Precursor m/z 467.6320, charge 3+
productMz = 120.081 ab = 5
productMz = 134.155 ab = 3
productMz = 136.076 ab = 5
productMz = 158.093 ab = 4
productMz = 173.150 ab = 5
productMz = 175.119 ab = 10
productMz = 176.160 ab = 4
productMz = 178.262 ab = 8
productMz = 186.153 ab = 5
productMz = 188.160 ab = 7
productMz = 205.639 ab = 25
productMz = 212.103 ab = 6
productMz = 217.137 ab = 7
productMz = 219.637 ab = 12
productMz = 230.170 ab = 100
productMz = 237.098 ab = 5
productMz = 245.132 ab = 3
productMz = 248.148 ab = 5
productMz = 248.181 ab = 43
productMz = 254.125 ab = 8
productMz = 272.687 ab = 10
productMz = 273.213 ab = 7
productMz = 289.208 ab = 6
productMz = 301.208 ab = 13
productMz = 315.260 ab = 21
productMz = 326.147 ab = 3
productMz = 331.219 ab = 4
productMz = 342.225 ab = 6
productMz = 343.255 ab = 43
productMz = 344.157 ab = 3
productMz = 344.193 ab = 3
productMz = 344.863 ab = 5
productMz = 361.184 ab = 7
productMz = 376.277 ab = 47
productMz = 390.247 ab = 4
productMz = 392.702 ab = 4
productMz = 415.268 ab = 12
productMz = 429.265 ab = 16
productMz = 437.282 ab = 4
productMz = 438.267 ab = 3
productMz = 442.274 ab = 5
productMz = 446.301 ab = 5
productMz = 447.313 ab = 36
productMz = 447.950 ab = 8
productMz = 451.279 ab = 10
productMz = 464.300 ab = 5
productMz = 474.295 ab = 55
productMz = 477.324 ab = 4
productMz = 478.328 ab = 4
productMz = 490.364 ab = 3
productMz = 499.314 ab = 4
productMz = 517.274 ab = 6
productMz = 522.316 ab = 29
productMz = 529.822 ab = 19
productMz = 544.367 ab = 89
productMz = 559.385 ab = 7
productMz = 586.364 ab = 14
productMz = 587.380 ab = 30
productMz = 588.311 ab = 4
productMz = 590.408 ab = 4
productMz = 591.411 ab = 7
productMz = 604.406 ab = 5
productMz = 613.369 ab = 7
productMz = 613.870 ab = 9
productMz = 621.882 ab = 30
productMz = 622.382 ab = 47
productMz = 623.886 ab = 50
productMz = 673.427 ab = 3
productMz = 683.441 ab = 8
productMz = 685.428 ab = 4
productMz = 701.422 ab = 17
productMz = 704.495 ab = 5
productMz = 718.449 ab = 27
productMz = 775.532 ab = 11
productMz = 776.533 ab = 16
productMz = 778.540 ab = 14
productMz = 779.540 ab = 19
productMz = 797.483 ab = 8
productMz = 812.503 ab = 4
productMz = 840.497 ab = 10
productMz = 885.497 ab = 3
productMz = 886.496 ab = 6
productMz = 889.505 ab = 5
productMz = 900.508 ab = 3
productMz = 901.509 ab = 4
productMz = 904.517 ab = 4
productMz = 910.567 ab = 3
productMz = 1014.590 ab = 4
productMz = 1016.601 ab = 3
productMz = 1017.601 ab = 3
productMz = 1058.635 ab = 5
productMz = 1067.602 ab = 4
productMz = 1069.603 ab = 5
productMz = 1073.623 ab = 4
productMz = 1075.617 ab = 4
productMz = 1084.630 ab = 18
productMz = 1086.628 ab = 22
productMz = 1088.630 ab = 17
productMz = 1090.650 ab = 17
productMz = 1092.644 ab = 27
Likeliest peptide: (tmt)-IMINRPAK(tmt)
Chance of being right: 0.70
Could also be: (tmt)-IMLNRPAK(tmt) [0.30]
These differ only by I and L, which have the same mass.
Neutral mass: 1399.874 Da
Peaks accounted for (top candidate):
y1 376.277
y2 447.313
y3 544.367
y3(2+) 272.687
y6(2+) 464.300
y7 1058.635
y7(2+) 529.822
b1 343.255
b2 474.295
b3 587.380
b4 701.422
b5(2+) 429.265
y4-NH3 683.441
y4-NH3(2+) 342.225
y5-NH3 797.483
y6-NH3 910.567
b5-NH3 840.497
a1 315.260
a2 446.301
a3 559.385
a4 673.427
whole tag 230.170

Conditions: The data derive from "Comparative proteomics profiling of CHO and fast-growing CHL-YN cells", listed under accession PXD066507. Sample: Cricetulus griseus. Recorded for this sample: tmt channels: CHO-K1-IgG cells, CHL-YN-IgG cells, lung tissue (triplicates); fraction: 23. Protease: trypsin. Acquisition: HCD on Orbitrap Fusion Lumos.